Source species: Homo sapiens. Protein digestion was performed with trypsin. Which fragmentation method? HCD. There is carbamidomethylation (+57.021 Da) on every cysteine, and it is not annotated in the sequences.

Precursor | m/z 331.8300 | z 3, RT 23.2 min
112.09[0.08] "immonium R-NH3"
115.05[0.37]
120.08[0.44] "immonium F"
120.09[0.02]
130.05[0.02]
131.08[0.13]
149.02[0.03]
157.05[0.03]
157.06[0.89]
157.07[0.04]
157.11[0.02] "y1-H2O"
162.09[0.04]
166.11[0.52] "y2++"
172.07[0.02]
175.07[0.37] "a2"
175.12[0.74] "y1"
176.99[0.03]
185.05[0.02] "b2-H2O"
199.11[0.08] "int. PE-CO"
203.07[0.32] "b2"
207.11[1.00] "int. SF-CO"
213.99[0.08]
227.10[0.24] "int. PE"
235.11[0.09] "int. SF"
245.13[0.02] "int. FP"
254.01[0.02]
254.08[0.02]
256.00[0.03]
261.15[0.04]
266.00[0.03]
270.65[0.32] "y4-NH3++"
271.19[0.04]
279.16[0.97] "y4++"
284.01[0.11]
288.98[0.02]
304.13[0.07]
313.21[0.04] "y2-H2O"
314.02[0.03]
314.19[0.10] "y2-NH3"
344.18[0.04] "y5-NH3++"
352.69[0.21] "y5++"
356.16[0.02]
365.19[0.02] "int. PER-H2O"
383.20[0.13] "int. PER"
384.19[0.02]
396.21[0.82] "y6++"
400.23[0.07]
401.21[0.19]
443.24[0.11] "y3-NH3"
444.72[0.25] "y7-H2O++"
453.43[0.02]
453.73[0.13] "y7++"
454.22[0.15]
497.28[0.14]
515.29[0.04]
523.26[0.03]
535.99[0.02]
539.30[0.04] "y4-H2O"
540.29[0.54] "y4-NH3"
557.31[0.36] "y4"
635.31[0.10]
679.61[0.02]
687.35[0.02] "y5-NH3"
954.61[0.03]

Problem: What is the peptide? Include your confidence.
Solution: SDSFPERR - confident

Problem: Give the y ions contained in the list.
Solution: y1, y2, y4, y5, y6 and y7.

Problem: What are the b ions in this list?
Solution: b2.